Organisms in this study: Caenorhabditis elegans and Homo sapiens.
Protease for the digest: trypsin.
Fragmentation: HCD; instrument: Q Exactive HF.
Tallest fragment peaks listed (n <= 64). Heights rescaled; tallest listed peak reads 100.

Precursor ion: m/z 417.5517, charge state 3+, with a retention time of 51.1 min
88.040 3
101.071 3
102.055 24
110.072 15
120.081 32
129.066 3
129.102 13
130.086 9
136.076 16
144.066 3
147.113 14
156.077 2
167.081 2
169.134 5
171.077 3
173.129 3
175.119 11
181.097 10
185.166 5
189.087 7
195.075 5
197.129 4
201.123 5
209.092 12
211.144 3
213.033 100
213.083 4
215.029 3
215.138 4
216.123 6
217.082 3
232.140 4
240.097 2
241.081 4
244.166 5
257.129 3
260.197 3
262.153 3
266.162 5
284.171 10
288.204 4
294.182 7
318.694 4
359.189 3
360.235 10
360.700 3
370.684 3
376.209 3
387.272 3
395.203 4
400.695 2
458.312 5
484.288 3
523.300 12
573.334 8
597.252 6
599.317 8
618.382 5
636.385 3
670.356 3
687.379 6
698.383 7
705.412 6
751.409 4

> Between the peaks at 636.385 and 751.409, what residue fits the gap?
gap=115.024; residue=aspartate (D); residue mass=115.027

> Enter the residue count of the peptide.
Peptide length = 10 residues.

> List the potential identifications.
QEELDLYGRK
Assignment confidence: confident
Alternatives: none

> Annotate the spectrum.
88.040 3 imm. D
101.071 3 a1
102.055 24 imm. E
110.072 15 ?
120.081 32 ?
129.066 3 ?
129.102 13 y1-H2O
130.086 9 y1-NH3
136.076 16 imm. Y
144.066 3 ?
147.113 14 y1
156.077 2 ?
167.081 2 ?
169.134 5 ?
171.077 3 ?
173.129 3 ?
175.119 11 ?
181.097 10 ?
185.166 5 ?
189.087 7 ?
195.075 5 ?
197.129 4 ?
201.123 5 ?
209.092 12 ?
211.144 3 ?
213.033 100 ?
213.083 4 ?
215.029 3 ?
215.138 4 ?
216.123 6 ?
217.082 3 ?
232.140 4 ?
240.097 2 b2-H2O
241.081 4 b2-NH3
244.166 5 ?
257.129 3 ?
260.197 3 ?
262.153 3 y4++
266.162 5 ?
284.171 10 ?
288.204 4 ?
294.182 7 ?
318.694 4 y5++
359.189 3 ?
360.235 10 y3
360.700 3 ?
370.684 3 ?
376.209 3 y6++
387.272 3 ?
395.203 4 ?
400.695 2 ?
458.312 5 ?
484.288 3 ?
523.300 12 y4
573.334 8 ?
597.252 6 b5-H2O
599.317 8 ?
618.382 5 ?
636.385 3 y5
670.356 3 ?
687.379 6 ?
698.383 7 ?
705.412 6 ?
751.409 4 y6